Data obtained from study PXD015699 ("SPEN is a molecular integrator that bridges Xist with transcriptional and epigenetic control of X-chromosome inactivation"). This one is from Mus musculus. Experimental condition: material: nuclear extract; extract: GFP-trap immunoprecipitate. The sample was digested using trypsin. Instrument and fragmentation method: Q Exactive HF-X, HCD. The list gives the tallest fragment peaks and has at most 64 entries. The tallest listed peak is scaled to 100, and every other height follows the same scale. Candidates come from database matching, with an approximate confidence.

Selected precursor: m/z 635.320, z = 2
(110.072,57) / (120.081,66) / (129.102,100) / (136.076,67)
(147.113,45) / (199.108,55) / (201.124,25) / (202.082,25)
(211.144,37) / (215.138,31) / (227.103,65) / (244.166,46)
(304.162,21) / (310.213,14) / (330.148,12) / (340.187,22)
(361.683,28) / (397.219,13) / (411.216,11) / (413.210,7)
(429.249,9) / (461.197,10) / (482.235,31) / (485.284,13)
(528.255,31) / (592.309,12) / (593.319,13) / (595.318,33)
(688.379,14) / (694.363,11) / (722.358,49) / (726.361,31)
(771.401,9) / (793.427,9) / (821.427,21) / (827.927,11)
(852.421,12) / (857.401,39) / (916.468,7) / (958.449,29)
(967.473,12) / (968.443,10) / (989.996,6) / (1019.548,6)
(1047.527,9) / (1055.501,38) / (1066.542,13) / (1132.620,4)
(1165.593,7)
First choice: LTPTMMLYSGR (99%)
Intensity explained: 27%
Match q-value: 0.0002
Protein: Branched-chain alpha-ketoacid dehydrogenase kinase (Bckdk, O55028)
Organism: Mus musculus
Precursor neutral mass: 1268.625 Da
Assigned peaks: 136.076 Imm-Y, 215.138 b_2, 330.148 int(PTM), 482.235 y_4, 528.255 y_9^2, 595.318 y_5, 726.361 y_6, 857.401 y_7, 958.449 y_8, 1055.501 y_9